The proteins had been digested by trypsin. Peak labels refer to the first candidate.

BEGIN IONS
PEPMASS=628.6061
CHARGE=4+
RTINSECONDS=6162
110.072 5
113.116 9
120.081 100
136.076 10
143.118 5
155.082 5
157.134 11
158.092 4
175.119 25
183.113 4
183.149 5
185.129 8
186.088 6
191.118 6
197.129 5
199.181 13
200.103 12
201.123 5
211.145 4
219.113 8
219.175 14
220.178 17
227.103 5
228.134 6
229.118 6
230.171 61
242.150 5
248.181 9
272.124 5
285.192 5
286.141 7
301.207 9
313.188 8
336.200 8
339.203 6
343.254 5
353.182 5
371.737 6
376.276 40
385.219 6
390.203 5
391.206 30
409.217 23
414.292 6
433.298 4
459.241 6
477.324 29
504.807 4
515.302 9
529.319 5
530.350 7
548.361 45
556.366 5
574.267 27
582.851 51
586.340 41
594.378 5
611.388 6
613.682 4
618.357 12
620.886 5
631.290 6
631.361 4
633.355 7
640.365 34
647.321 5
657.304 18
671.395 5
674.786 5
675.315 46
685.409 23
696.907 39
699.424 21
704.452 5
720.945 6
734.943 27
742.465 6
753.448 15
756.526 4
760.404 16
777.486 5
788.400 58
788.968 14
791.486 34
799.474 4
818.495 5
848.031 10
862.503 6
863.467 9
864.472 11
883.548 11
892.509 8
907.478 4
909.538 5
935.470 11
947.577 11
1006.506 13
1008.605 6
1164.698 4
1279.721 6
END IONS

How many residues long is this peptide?
Length: 19 residues.

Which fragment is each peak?
376.276 (y1+ +K(+229.16)); 909.538 (y5+); 1008.605 (y6+ +V); 504.807 (y6++); 1164.698 (y8+ +GV); 582.851 (y8++); 1279.721 (y9+ +D); 640.365 (y9++); 696.907 (y10++ +I); 753.448 (y11++ +L); 788.968 (y12++ +A); 862.503 (y13++ +F); 459.241 (b3+ +(+229.16)-GGD); 574.267 (b4+ +D); 675.315 (b5+ +T); 788.400 (b6+ +L); 935.470 (b7+ +F); 1006.506 (b8+ +A); 892.509 (y5-NH3+); 631.361 (y9-H2O++); 657.304 (b5-H2O+); 647.321 (a5+); 760.404 (a6+); 907.478 (a7+); 272.124 (int DGV); 286.141 (int IDG); 120.081 (imm. F); 230.171 (whole tag)

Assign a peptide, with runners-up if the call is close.
(+229.16)-GGDDTLFALIDGVVTFERK(+229.16)
Assignment confidence: near certain

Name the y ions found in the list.
y1, y5, y6, y8, y9, y10, y11, y12 and y13.